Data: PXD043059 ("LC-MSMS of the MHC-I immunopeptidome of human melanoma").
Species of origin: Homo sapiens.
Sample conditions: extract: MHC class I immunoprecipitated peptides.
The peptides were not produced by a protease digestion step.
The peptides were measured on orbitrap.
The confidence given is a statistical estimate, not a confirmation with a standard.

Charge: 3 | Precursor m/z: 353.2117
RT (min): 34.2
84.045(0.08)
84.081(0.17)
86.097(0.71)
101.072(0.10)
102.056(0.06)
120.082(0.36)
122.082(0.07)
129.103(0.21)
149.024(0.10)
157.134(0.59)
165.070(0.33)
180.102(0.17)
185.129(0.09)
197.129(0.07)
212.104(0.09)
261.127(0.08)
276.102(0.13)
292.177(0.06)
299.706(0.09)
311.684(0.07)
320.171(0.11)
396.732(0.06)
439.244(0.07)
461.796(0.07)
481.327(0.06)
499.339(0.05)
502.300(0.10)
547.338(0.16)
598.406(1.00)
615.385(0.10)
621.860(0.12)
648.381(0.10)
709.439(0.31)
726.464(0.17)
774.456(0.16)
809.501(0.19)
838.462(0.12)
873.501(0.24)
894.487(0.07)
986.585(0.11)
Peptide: ALM[Oxidation]QPVRKV (prob. 98%)
Molecular formula: C46H84N14O12S; Monoisotopic mass: 1056.6114 Da; Mass error: +1.8 ppm; Backbone bonds with an ion: 4 of 8; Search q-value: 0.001; Source protein: Vacuolar protein sorting-associated protein 4B (VPS4B, O75351); Location: 348-356; Organism: Homo sapiens; Precursor neutral mass: 1056.613 Da; Residues the ladder does not order: P5-V9
Annotated peaks: 598.406 is y5+ | 86.097 is imm(L/I) | 157.134 is a2+ | 709.439 is y6-NH3+ | 873.501 is y7+ | 809.501 is y7-CH4SO+ | 726.464 is y6+ | 84.081 is imm(K-NH3) | 276.102 is int. M[Oxidation]Q | 986.585 is y8+ | 101.072 is imm(Q) | 185.129 is b2+ | 299.706 is y5++ | 261.127 is int. LM[Oxidation] | 84.045 is imm(Q-NH3) | 197.129 is int. PV | 481.327 is int. PVRK